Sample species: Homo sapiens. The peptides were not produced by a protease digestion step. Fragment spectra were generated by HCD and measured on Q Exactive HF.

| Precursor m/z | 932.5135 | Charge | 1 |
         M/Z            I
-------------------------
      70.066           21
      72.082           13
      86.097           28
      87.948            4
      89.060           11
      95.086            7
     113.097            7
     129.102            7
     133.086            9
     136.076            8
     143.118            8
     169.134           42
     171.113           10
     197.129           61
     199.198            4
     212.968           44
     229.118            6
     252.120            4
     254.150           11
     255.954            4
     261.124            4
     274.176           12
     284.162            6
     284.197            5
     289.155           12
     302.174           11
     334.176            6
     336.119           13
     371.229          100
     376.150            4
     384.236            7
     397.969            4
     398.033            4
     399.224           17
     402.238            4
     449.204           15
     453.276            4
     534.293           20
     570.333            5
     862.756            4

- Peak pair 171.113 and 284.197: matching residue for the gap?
  That is a gap of 113.084, so it matches leucine or isoleucine (L/I) (residue mass 113.084).

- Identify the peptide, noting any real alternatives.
  GLLDYPVGV
Match confidence: secure, 99%

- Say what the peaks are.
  {"274.176": "y(3)", "371.229": "y(4)", "534.293": "y(5)", "171.113": "b(2)", "284.197": "b(3)", "399.224": "b(4)", "143.118": "a(2)", "169.134": "int. PV-CO", "197.129": "int. PV", "229.118": "int. LD", "254.150": "int. PVG", "261.124": "int. YP", "376.150": "int. DYP", "70.066": "imm(P)", "72.082": "imm(V)", "86.097": "imm(L/I)", "136.076": "imm(Y)"}

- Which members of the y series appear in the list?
  y3, y4 and y5.